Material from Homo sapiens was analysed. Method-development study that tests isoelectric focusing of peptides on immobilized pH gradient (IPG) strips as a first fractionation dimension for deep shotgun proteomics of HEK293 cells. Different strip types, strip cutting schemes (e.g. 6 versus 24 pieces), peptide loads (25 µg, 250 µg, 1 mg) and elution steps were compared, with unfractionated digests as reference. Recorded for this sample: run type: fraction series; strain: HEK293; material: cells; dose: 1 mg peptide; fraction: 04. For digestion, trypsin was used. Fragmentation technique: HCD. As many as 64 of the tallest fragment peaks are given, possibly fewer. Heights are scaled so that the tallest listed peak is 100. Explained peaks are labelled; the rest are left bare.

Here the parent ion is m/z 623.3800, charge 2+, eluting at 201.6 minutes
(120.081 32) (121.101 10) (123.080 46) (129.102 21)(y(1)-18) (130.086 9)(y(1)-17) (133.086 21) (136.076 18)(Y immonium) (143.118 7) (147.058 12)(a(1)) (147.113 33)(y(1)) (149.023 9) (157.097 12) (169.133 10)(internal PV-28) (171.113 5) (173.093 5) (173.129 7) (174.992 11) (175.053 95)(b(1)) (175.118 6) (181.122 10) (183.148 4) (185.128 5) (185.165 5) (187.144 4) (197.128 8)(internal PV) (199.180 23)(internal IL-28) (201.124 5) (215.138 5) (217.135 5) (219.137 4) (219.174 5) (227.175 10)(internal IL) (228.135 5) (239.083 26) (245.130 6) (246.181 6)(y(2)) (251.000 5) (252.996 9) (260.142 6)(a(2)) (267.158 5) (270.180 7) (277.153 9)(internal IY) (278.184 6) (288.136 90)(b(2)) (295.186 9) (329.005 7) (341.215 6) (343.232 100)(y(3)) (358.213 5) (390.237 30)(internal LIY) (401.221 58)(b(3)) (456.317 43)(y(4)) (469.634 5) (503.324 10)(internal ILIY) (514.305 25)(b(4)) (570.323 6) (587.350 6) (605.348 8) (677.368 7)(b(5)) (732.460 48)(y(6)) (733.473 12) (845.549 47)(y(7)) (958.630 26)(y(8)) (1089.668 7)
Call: (carb)-MILIYLLPVK
Probability: 90%
Modified residues: carbamylation on the N-terminus
Calculated monoisotopic mass: 1244.7567 Da
Error: -9.0 ppm
Measured neutral mass: 1244.745 Da